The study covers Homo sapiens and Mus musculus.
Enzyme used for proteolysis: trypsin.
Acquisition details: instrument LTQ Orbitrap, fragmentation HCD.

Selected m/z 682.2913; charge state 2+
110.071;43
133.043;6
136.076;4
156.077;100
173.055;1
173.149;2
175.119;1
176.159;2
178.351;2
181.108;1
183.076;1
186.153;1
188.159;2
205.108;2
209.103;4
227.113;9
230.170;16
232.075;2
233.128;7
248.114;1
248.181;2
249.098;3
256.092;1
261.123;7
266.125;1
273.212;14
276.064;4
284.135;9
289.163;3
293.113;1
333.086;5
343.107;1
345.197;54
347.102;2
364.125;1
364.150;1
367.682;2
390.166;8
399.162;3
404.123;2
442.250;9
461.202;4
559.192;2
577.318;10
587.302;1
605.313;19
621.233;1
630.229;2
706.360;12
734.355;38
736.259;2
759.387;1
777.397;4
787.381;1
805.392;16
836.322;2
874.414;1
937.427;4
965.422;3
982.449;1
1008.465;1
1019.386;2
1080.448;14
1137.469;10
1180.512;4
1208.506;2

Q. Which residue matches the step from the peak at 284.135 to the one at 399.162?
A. The gap is 115.027, which matches aspartate (D), residue mass 115.027.

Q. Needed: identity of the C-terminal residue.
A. The residue is histidine (H).

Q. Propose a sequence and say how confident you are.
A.
1) [TMT6plex]-DPYEAC[Carbamidomethyl]DGAH (secure)

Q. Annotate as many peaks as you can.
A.
m/z 110.07: imm(H)
m/z 133.04: imm(C(cam))
m/z 136.08: imm(Y)
m/z 156.08: y(1)
m/z 173.06: internal DG
m/z 209.10: y(2)-H2O
m/z 227.11: y(2)
m/z 230.17: tag ion
m/z 232.08: internal AC[Carbamidomethyl]
m/z 233.13: internal PY-CO
m/z 261.12: internal PY
m/z 266.13: y(3)-H2O
m/z 276.06: internal C[Carbamidomethyl]D
m/z 284.14: y(3)
m/z 293.11: internal YE
m/z 333.09: internal C[Carbamidomethyl]DG
m/z 345.20: b(1)
m/z 347.10: internal AC[Carbamidomethyl]D
m/z 364.15: internal YEA
m/z 390.17: internal PYE
m/z 399.16: y(4)
m/z 404.12: internal AC[Carbamidomethyl]DG
m/z 442.25: b(2)
m/z 461.20: internal PYEA
m/z 559.19: y(5)
m/z 577.32: a(3)
m/z 587.30: b(3)-H2O
m/z 605.31: b(3)
m/z 621.23: internal PYEAC[Carbamidomethyl]
m/z 630.23: y(6)
m/z 706.36: a(4)
m/z 734.36: b(4)
m/z 736.26: internal PYEAC[Carbamidomethyl]D
m/z 777.40: a(5)
m/z 787.38: b(5)-H2O
m/z 805.39: b(5)
m/z 937.43: a(6)
m/z 965.42: b(6)
m/z 1019.39: y(9)
m/z 1080.45: b(7)
m/z 1137.47: b(8)
m/z 1180.51: a(9)
m/z 1208.51: b(9)

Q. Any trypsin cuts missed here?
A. No site was missed.

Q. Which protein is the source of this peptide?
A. UDP-glucose 6-dehydrogenase (UGDH, O60701, Homo sapiens), residues 400 to 409 (not unique: other genes encoding it, 1).

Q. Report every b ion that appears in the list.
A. b1, b2, b3, b4, b5, b6, b7, b8 and b9.